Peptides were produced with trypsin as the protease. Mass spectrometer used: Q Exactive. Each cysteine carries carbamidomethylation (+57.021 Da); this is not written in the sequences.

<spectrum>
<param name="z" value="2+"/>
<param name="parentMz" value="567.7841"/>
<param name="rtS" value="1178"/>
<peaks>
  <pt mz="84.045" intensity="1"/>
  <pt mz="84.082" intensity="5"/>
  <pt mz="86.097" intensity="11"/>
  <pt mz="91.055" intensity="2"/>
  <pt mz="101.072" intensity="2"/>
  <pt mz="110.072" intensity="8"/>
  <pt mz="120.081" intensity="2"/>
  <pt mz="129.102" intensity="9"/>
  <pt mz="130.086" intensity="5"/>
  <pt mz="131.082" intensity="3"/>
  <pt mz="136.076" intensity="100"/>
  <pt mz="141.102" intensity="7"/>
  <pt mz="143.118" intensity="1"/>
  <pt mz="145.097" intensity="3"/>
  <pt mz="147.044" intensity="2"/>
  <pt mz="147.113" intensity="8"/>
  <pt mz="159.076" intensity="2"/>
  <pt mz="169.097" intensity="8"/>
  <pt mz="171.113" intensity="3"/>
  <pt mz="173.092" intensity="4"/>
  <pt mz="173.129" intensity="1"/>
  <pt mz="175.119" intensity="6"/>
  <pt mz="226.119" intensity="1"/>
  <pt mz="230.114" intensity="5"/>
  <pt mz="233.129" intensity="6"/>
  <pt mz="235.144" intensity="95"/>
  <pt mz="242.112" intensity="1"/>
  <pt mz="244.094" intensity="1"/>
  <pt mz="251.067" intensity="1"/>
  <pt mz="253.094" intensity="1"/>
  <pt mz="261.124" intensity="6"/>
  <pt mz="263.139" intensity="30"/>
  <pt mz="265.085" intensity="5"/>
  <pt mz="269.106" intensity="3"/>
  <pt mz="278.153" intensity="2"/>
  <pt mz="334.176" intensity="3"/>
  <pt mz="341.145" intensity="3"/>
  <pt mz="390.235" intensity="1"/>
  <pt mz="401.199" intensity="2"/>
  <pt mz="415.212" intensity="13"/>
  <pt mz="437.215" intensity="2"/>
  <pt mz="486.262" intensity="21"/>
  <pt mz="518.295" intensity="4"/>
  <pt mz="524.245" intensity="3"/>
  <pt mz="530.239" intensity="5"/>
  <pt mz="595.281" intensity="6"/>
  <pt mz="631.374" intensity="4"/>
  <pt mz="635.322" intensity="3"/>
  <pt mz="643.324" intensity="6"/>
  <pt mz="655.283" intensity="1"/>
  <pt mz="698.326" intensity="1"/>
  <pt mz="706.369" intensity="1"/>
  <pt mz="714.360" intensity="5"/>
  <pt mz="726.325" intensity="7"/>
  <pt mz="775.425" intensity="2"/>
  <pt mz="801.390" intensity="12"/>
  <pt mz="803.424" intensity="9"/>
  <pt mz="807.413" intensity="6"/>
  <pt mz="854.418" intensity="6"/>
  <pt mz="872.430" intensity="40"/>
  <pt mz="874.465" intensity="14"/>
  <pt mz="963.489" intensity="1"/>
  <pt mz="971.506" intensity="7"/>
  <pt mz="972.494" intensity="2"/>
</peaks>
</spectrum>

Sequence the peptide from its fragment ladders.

Since the precursor at m/z 567.7841 has charge 2+, its neutral mass is 1133.554 Da.

From a start of water plus a proton (19.018), the y ions read from the C-terminal end:
y1 147.113: +128.095 = K
y2 278.153: +131.040 = M
y3 415.212: +137.059 = H
y4 530.239: +115.027 = D
y5 643.324: +113.085 = L/I
y6 714.360: +71.036 = A
y7 801.390: +87.030 = S
y8 872.430: +71.040 = A
y9 971.506: +99.076 = V
MH+ - last y ion: 163.05 = Y

b ions, from the N-terminus, starting at a proton (1.007):
b2 263.139: +262.132 = a gap consistent with V + Y
b3 334.176: +71.037 = A

Matched peptide: YVASALDHMK. Calculated mass: 1133.554 Da. These steps cannot tell L from I.

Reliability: 0.99
Peak annotations:
84.08 imm(K-NH3)
86.10 imm(L/I)
110.07 imm(H)
129.10 y1-H2O+
130.09 y1-NH3+
131.08 int. AS-CO
136.08 imm(Y)
143.12 int. VA-CO
147.11 y1+
159.08 int. AS
171.11 int. VA
230.11 int. ASA
235.14 a2+
253.09 int. DH
261.12 y2-NH3+
263.14 b2+
269.11 int. HM
278.15 y2+
334.18 b3+
401.20 y7++
415.21 y3+
437.22 int. ALDH
530.24 y4+
643.32 y5+
714.36 y6+
801.39 y7+
854.42 y8-H2O+
872.43 y8+
971.51 y9+